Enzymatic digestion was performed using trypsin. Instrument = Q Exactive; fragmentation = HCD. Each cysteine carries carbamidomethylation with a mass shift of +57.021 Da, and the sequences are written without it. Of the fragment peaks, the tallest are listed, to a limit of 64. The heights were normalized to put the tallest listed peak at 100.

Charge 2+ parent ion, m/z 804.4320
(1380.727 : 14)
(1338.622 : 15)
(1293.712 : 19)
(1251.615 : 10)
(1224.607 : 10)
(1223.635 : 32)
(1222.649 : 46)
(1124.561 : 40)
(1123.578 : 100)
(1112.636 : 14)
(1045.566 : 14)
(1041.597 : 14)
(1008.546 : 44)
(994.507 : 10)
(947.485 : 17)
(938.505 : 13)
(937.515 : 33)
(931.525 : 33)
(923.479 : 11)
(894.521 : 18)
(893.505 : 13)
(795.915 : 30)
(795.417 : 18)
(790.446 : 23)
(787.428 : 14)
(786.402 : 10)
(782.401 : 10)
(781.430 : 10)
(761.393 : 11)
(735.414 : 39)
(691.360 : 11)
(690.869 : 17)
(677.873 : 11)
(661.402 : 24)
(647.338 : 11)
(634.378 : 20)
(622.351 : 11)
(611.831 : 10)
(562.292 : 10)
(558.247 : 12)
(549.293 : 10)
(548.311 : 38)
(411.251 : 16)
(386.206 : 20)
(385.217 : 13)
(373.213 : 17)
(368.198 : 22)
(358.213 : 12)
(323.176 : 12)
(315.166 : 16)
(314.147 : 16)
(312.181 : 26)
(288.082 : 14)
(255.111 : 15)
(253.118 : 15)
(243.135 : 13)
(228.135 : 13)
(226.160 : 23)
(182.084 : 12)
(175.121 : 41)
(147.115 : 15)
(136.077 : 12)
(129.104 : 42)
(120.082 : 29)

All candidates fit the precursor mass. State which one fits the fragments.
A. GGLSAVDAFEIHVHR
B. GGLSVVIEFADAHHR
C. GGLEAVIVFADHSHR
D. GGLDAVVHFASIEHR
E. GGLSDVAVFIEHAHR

Selected: A, GGLSAVDAFEIHVHR. Number of matched b and y ions: 17 for A, 6 for B, 4 for C, 4 for D and 7 for E.

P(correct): 99%
Explained peaks:
| m/z | ion |
|---|---|
| 120.082 | imm(F) |
| 175.121 | y1 |
| 228.135 | b3 |
| 243.135 | int EI |
| 312.181 | y2 |
| 315.166 | b4 |
| 358.213 | a5 |
| 368.198 | b5-H2O |
| 386.206 | b5 |
| 411.251 | y3 |
| 548.311 | y4 |
| 562.292 | y9^2 |
| 611.831 | y10^2 |
| 647.338 | y11^2 |
| 661.402 | y5 |
| 690.869 | y12^2 |
| 790.446 | y6 |
| 795.417 | parent-H2O^2 |
| 795.915 | parent-NH3^2 |
| 937.515 | y7 |
| 1008.546 | y8 |
| 1123.578 | y9 |
| 1222.649 | y10 |
| 1380.727 | y12 |